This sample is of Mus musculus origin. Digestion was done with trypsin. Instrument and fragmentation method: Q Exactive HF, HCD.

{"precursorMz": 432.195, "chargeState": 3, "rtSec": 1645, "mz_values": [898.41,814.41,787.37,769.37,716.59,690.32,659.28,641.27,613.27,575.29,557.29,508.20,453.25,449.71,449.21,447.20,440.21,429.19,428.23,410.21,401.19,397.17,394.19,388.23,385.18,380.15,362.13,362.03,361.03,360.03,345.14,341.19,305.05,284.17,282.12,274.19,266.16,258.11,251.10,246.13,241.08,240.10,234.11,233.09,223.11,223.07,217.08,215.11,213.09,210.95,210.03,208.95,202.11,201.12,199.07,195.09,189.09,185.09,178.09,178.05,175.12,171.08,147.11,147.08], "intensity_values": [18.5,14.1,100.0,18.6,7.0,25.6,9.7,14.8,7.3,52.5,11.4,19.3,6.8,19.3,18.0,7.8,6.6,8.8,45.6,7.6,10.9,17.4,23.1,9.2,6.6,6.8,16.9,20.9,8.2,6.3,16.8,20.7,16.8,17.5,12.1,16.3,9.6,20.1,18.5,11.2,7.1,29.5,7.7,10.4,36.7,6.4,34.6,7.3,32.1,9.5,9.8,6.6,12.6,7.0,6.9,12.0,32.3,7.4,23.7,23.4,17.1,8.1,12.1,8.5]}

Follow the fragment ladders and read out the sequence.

A neutral mass of 1293.563 Da follows from the precursor at m/z 432.195 with charge 3+.

The y-ion series, read from the C-terminus, with a start of 19.018 (water plus a proton):
y1 147.11: +128.09 = K
y2 284.17: +137.06 = H
y3 341.19: +57.02 = G
y4 428.23: +87.04 = S
y5 575.29: +147.06 = F
y6 690.32: +115.03 = D
y7 787.37: +97.05 = P
Remainder from the last y ion to MH+: 507.20 = a gap (residues unknown)

b series, read from the N-terminus, starting from a proton (1.007):
b2 251.10: +250.09 = possibly S + Y
b3 380.15: +129.05 = E
b4 508.20: +128.05 = Q

Together the steps give <gap 250.09>EQPDFSGHK, with each open stretch written as its mass.

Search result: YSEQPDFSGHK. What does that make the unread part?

Gap 250.09 -> YS (250.095)
The whole peptide comes to 1293.563 Da, against 1293.563 measured.

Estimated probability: 0.99
Assigned peaks:
* 787.37 = y7
* 575.29 = y5
* 428.23 = y4
* 223.11 = a2
* 217.08 = internal-SE
* 189.09 = internal-SE-CO
* 213.09 = internal-PD
* 240.10 = internal-EQ-H2O
* 690.32 = y6
* 394.19 = y7(2+)
* 341.19 = y3
* 258.11 = internal-EQ
* 449.71 = y8-NH3(2+)
* 508.20 = b4
* 769.37 = y7-H2O
* 251.10 = b2
* 898.41 = y8-NH3
* 449.21 = y8-H2O(2+)
* 284.17 = y2
* 362.13 = b3-H2O
* 345.14 = internal-SEQ
* 641.27 = internal-PDFSGH
* 147.11 = y1
* 282.12 = internal-SGH
* 195.09 = internal-GH
* 557.29 = y5-H2O
* 233.09 = b2-H2O
* 266.16 = y2-H2O
* 429.19 = internal-FSGH
* 410.21 = y4-H2O
* 185.09 = internal-PD-CO
* 199.07 = internal-SE-H2O
* 380.15 = b3
* 385.18 = y7-H2O(2+)